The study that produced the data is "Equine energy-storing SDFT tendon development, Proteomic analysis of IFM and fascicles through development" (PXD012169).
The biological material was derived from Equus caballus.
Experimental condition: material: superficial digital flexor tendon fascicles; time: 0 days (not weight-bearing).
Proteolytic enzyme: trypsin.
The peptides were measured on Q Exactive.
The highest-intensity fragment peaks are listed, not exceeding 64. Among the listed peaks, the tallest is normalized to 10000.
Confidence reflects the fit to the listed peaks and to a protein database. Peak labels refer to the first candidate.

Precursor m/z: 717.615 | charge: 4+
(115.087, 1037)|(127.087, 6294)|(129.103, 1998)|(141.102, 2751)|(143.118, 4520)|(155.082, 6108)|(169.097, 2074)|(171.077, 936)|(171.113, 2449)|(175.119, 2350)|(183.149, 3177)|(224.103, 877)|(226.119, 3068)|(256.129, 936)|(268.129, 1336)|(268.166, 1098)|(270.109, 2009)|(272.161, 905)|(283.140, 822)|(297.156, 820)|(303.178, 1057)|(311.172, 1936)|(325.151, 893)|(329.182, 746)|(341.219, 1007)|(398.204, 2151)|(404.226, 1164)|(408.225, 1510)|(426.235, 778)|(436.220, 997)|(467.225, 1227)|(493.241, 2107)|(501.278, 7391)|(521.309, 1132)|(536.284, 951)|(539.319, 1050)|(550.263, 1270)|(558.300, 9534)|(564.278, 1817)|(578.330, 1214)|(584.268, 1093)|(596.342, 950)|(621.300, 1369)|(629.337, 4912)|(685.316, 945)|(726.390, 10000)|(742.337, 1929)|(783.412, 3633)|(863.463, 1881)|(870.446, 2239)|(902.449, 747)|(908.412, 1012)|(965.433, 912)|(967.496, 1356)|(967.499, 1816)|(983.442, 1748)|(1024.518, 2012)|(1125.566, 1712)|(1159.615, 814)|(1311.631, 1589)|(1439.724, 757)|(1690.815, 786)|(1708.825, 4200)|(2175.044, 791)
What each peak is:
127.087: int. GP-CO
141.102: int. PA-CO
143.118: a(2)
155.082: int. GP
169.097: int. PA
171.077: int. P(+15.99)G
171.113: b(2)
175.119: y(1)
226.119: int. GPA
256.129: int. TGP
268.129: int. GPP(+15.99)
268.166: int. GPI
270.109: int. PGD
272.161: b(3)
283.140: int. GPAG
297.156: int. PAGA
303.178: y(3)
311.172: b(4)-H2O
325.151: int. GPP(+15.99)G
329.182: b(4)
398.204: int. PGDK
404.226: y(4)
408.225: b(5)-H2O
426.235: b(5)
436.220: int. PP(+15.99)GPA
467.225: int. P(+15.99)GPAGA
493.241: int. PP(+15.99)GPAG
501.278: y(5)
521.309: b(6)-H2O
539.319: b(6)
558.300: y(6)
578.330: b(7)-H2O
584.268: int. PGDKGE
596.342: b(7)
629.337: y(7)
726.390: y(8)
783.412: y(9)
863.463: b(10)
870.446: y(10)
967.496: y(11)
1024.518: y(12)
1125.566: y(13)
1159.615: b(14)
1311.631: y(15)
1439.724: y(16)
1690.815: y(19)-H2O
1708.825: y(19)
2175.044: y(25)
Match: GLTGPIGPP(+15.99)GPAGAPGDKGETGPSGPAGPTGAR, 0.70 / something unlisted, 0.30